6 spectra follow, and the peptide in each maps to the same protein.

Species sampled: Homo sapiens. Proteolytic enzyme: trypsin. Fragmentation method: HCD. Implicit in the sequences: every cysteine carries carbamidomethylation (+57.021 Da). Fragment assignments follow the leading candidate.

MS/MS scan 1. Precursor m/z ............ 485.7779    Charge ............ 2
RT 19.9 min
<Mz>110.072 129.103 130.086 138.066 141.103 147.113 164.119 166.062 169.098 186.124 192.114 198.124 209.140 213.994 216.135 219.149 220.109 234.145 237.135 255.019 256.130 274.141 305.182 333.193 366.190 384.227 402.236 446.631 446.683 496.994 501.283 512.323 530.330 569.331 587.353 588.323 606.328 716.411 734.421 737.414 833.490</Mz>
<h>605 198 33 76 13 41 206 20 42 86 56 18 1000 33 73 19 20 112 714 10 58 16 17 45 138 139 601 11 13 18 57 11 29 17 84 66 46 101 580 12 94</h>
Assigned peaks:
147.113,y1 +K
234.145,y2 +S
305.182,y3 +A
402.236,y4 +P
530.330,y5 +K
587.353,y6 +G
734.421,y7 +F
833.490,y8 +V
237.135,b2 +HV
737.414,b7
129.103,y1-H2O
130.086,y1-NH3
216.135,y2-H2O
384.227,y4-H2O
512.323,y5-H2O
716.411,y7-H2O
366.190,b3-H2O
209.140,a2
141.103,internal PA-CO
169.098,internal PA
186.124,internal GK
256.130,internal PAS
333.193,internal FGK
110.072,imm(H)
Proposed sequence: HVFGKPASK
Reliability: 0.99

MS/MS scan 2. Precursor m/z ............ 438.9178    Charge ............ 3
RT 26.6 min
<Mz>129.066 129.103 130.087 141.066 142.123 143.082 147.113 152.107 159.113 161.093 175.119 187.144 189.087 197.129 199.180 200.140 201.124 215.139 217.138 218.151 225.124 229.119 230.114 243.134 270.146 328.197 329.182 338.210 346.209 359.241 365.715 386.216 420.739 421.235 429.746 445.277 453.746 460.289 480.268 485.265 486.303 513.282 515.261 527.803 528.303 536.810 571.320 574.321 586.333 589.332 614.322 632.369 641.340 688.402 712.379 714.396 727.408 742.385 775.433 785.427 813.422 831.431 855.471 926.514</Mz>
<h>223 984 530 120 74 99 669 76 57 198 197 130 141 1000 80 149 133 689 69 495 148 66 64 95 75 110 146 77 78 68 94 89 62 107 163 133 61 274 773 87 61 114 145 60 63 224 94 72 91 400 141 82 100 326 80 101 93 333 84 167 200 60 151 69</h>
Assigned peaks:
147.113,y1 +K
218.151,y2 +A
346.209,y3 +Q
445.277,y4 +V
574.321,y5 +E
365.715,y6^2 +R
429.746,y7^2 +Q
480.268,y8^2 +T
536.810,y9^2 +L
243.134,b2 +EL
129.103,y1-H2O
130.087,y1-NH3
200.140,y2-H2O
201.124,y2-NH3
328.197,y3-H2O
329.182,y3-NH3
420.739,y7-H2O^2
421.235,y7-NH3^2
527.803,y9-H2O^2
225.124,b2-H2O
338.210,b3-H2O
215.139,a2
229.119,internal EV
230.114,internal TQ
386.216,internal TQR
513.282,internal QREV
515.261,internal TQRE
528.303,y9-H2O^2 isotope
Proposed sequence: ELLTQREVQAK
Reliability: 0.99

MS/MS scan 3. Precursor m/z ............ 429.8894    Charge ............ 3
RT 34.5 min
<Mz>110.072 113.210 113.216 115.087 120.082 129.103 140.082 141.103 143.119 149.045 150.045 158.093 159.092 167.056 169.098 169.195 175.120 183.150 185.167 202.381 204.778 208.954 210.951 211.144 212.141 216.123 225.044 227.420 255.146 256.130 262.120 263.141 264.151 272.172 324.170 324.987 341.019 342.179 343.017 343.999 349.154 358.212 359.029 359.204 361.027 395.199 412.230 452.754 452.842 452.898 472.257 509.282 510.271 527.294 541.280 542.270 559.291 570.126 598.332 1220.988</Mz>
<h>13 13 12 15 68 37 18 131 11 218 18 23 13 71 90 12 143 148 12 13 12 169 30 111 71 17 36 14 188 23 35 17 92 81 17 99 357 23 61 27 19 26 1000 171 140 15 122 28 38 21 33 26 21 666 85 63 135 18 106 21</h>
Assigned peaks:
175.120,y1 +R
272.172,y2 +P
359.204,y3 +S
527.294,y5 +PA
264.151,y5^2
598.332,y6 +A
211.144,b2 +PI
358.212,b3 +F
472.257,b4 +N
559.291,b5 +S
158.093,y1-NH3
255.146,y2-NH3
342.179,y3-NH3
412.230,y4-H2O
509.282,y5-H2O
510.271,y5-NH3
541.280,b5-H2O
183.150,a2
141.103,internal AP-CO
169.098,internal AP
256.130,internal PAS
262.120,internal FN
349.154,internal FNS
120.082,imm(F)
Proposed sequence: PIFNSMAPASPR
Reliability: 0.99

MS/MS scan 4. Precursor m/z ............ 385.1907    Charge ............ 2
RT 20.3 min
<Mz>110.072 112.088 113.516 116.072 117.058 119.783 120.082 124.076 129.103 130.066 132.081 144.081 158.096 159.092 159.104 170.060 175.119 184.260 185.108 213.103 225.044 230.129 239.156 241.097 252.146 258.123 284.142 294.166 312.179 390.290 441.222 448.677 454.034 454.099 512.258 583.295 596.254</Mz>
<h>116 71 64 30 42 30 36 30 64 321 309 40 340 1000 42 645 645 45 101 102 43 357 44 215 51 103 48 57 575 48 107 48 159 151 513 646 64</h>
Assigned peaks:
175.119,y1 +R
312.179,y2 +H
441.222,y3 +E
512.258,y4 +A
583.295,y5 +A
258.123,b2 +WA
294.166,y2-H2O
230.129,a2
110.072,imm(H)
112.088,imm(R-NH3)
159.092,imm(W)
Proposed sequence: WAAEHR
Reliability: 0.99

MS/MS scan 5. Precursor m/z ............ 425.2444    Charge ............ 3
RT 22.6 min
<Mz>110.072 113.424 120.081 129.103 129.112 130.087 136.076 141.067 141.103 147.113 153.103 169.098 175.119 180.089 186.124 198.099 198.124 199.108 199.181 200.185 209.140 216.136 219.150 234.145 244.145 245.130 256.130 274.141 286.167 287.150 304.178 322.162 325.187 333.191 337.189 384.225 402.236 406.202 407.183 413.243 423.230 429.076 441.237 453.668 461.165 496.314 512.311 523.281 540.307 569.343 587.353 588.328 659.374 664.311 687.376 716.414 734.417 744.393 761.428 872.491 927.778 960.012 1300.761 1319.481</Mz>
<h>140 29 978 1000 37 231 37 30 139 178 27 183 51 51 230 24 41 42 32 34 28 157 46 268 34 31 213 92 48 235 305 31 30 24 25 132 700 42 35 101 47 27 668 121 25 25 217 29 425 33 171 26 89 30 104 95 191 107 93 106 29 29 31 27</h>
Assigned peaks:
147.113,y1 +K
234.145,y2 +S
402.236,y4 +PA
587.353,y6 +GK
734.417,y7 +F
304.178,b2 +FR
441.237,b3 +H
540.307,b4 +V
687.376,b5 +F
744.393,b6 +G
872.491,b7 +K
129.103,y1-H2O
130.087,y1-NH3
216.136,y2-H2O
384.225,y4-H2O
569.343,y6-H2O
716.414,y7-H2O
286.167,b2-H2O
287.150,b2-NH3
423.230,b3-H2O
523.281,b4-NH3
413.243,a3
512.311,a4
141.103,internal PA-CO
169.098,internal PA
186.124,internal GK
256.130,internal PAS
333.191,internal FGK
110.072,imm(H)
120.081,imm(F)
129.112,imm(R)
Proposed sequence: FRHVFGKPASK
Reliability: 0.99

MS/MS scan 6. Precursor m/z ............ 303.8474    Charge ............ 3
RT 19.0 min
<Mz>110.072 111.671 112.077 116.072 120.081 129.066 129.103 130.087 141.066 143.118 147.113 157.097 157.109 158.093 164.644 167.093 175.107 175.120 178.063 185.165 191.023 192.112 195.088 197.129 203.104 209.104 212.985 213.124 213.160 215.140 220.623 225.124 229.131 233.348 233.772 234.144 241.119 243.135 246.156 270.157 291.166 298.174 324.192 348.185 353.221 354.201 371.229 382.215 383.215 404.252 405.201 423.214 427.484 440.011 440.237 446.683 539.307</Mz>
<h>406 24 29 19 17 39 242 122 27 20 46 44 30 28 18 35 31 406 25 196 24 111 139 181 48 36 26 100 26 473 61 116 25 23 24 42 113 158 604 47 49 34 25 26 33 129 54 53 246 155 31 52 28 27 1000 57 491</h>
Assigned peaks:
175.120,y1 +R
246.156,y2 +A
383.215,y3 +H
192.112,y3^2
440.237,y4 +G
220.623,y4^2
539.307,y5 +V
270.157,y5^2
371.229,b3 +KEL
157.109,y1-H2O
158.093,y1-NH3
229.131,y2-NH3
423.214,y4-NH3
382.215,y7-H2O^2
241.119,b2-NH3
353.221,b3-H2O
354.201,b3-NH3
298.174,parent-NH3^3
129.103,internal VG-CO
157.097,internal VG
167.093,internal GH-CO
185.165,internal LV-CO
195.088,internal GH
209.104,internal HA
213.160,internal LV
215.140,internal EL-CO
225.124,internal EL-H2O
243.135,internal EL
110.072,imm(H)
Proposed sequence: KELVGHAR
Reliability: 0.99

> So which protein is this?
Coronin-2A (CORO2A, Q92828).

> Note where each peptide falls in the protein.
FRHVFGKPASK (12-22), HVFGKPASK (14-22), KELVGHAR (126-133), PIFNSMAPASPR (414-425), WAAEHR (452-457), ELLTQREVQAK (499-509).

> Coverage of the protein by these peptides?
48/525 residues (9%).